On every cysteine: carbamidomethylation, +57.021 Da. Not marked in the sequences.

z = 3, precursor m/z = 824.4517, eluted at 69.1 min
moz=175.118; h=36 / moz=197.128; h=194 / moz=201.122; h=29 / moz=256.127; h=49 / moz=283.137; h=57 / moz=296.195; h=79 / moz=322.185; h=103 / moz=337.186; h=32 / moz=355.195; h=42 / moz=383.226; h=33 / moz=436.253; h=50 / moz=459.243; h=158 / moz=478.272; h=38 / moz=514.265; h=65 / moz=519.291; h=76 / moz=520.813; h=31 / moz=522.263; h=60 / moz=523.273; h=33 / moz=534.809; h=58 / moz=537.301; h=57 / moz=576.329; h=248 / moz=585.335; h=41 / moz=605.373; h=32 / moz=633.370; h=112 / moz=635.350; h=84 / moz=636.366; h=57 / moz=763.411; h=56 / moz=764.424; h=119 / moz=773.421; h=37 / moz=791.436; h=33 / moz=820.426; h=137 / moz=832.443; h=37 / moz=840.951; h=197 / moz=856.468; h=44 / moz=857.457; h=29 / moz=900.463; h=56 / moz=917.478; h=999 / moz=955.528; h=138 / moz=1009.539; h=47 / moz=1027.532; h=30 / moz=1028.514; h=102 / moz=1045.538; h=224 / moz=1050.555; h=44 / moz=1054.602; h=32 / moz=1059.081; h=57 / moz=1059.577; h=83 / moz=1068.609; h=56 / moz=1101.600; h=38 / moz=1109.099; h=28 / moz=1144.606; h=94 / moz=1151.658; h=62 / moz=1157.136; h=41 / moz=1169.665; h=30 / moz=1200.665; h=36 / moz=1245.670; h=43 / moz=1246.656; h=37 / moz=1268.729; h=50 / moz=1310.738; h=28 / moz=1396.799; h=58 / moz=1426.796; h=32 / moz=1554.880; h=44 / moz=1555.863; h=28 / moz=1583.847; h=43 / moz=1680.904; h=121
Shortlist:
* SAPVVSIHPPQLTVQPGQLAEFR - confident
Calculated mass: 2470.3332 Da
Explained intensity: 73%
Organism: Homo sapiens
Observed mass: 2470.333 Da
Residues the ladder does not order: S1-A2, S6-H8, P10-T13, A20-E21
Peak identities: 175.118 [y1], 322.185 [y2], 522.263 [y4], 635.350 [y5], 763.411 [y6], 820.426 [y7], 917.478 [y8], 459.243 [y8++], 1045.538 [y9], 523.273 [y9++], 1144.606 [y10], 1583.847 [y14], 1680.904 [y15], 840.951 [y15++], 1009.539 [y18++], 1059.081 [y19++], 1157.136 [y21++], 256.127 [b3], 355.195 [b4], 791.436 [b8], 1426.796 [b14], 900.463 [y8-NH3], 1027.532 [y9-H2O], 1028.514 [y9-NH3], 514.265 [y9-H2O++], 832.443 [y15-NH3++], 1050.555 [y19-NH3++], 337.186 [b4-H2O], 436.253 [b5-H2O], 636.366 [b7-H2O], 773.421 [b8-H2O], 197.128 [internal-PV], 201.122 [internal-SI], 283.137 [internal-QPG], 296.195 [internal-PVV], 383.226 [internal-PVVS], 537.301 [internal-PPQLT], 633.370 [internal-PVVSIH], 1059.577 [y19++ isotope]

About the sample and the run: The analysed material came from Homo sapiens. Recorded for this sample: material: urine; method: MStern blot, Q Exactive, 75 min gradient, DDA. Ion dissociation was performed by HCD.